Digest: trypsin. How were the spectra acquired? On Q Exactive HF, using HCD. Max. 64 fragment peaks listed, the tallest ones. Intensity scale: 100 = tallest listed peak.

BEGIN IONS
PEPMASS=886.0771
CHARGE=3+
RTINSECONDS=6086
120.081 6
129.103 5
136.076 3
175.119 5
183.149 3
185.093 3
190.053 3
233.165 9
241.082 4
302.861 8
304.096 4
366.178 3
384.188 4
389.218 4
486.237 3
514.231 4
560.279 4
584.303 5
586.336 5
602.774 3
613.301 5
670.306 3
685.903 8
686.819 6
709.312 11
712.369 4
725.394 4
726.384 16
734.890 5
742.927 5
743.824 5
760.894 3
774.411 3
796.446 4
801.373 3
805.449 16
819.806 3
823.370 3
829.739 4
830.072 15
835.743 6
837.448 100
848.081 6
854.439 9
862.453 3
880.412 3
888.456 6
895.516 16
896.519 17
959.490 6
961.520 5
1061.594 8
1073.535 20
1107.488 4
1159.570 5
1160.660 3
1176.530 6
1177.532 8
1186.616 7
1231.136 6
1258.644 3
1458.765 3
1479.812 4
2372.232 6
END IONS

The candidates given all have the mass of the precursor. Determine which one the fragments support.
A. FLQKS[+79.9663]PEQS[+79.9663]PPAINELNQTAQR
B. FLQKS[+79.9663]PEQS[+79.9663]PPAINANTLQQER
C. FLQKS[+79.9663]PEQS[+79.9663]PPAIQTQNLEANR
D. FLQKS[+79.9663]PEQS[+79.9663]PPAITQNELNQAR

Candidate B, FLQKS[+79.9663]PEQS[+79.9663]PPAINANTLQQER. Number of matched b and y ions: 7 for A, 9 for B, 5 for C and 5 for D.

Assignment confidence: 0.99
Ion assignments: 120.081 (imm F), 175.119 (y(1)), 233.165 (a(2)), 389.218 (b(3)), 560.279 (y(4)), 586.336 (b(5)-H3PO4), 602.774 (b(10)-H3PO4++), 686.819 (b(12)-H3PO4++), 726.384 (y(13)++), 760.894 (y(14)-H3PO4++), 774.411 (y(6)), 801.373 (y(14)-NH3++), 888.456 (y(7)), 959.490 (y(8)), 1073.535 (y(9)), 1107.488 (b(9)-H3PO4), 1186.616 (y(10))